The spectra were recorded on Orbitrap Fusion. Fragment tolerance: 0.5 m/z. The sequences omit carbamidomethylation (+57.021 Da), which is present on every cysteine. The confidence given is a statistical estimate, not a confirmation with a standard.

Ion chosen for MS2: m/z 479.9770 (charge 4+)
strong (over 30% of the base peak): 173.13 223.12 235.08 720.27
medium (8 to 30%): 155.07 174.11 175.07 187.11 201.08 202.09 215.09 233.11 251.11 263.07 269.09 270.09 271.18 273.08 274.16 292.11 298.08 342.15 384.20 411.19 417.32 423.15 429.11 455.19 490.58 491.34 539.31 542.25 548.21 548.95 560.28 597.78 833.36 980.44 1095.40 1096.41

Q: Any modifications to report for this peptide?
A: Yes. Reportable: a heavy SILAC label on K17.

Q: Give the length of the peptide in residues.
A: 17 residues long.

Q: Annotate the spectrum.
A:
y1+ 155.07
a2+ 173.13
b2+ 201.08
y2-H2O+ 274.16
y2+ 292.11
b5-H2O+ 384.20
y6++ 417.32
y3+ 423.15
b6-H2O+ 455.19
y8-H2O++ 539.31
b7-H2O+ or y4-H2O+ 542.25
y8++ 548.21
y4+ 560.28
y9++ 597.78
y5+ 720.27
y6+ 833.36
y7+ 980.44
y8+ 1095.40
y8+ isotope 1096.41

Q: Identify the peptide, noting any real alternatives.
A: SLSGGASYVDFLCHMHK(+8) 0.99